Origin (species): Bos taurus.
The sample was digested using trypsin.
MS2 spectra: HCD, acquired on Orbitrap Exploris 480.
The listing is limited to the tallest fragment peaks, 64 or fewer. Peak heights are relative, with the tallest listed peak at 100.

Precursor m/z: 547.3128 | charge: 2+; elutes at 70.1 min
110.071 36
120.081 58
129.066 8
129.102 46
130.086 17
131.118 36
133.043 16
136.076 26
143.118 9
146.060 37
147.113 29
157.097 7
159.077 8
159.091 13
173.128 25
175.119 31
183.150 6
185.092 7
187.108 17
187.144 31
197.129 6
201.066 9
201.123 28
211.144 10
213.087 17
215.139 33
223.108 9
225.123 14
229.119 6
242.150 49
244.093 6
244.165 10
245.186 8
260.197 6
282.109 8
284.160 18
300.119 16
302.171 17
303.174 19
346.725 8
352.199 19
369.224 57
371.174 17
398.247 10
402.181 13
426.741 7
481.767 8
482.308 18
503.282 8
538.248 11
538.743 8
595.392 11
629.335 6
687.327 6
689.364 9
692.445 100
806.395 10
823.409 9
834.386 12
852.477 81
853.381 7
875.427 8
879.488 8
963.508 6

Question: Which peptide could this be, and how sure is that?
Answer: LQC[+57.0215]PLLPPR, probability 0.99

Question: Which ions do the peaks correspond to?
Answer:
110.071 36 unknown
120.081 58 unknown
129.066 8 unknown
129.102 46 unknown
130.086 17 unknown
131.118 36 unknown
133.043 16 immonium C(cam)
136.076 26 unknown
143.118 9 unknown
146.060 37 unknown
147.113 29 unknown
157.097 7 unknown
159.077 8 unknown
159.091 13 unknown
173.128 25 unknown
175.119 31 y1
183.150 6 unknown
185.092 7 unknown
187.108 17 unknown
187.144 31 unknown
197.129 6 unknown
201.066 9 unknown
201.123 28 unknown
211.144 10 unknown
213.087 17 unknown
215.139 33 unknown
223.108 9 unknown
225.123 14 b2-NH3
229.119 6 unknown
242.150 49 b2
244.093 6 unknown
244.165 10 unknown
245.186 8 unknown
260.197 6 unknown
282.109 8 unknown
284.160 18 unknown
300.119 16 unknown
302.171 17 unknown
303.174 19 unknown
346.725 8 y6 2+
352.199 19 y3-NH3
369.224 57 y3
371.174 17 C[+57.0215]PL internal
398.247 10 unknown
402.181 13 b3
426.741 7 y7 2+
481.767 8 unknown
482.308 18 y4
503.282 8 unknown
538.248 11 unknown
538.743 8 unknown
595.392 11 y5
629.335 6 unknown
687.327 6 unknown
689.364 9 unknown
692.445 100 y6
806.395 10 unknown
823.409 9 unknown
834.386 12 unknown
852.477 81 y7
853.381 7 unknown
875.427 8 unknown
879.488 8 unknown
963.508 6 y8-NH3

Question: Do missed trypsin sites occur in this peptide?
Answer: There are none.

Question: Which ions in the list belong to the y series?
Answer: y1, y3, y4, y5, y6 and y7.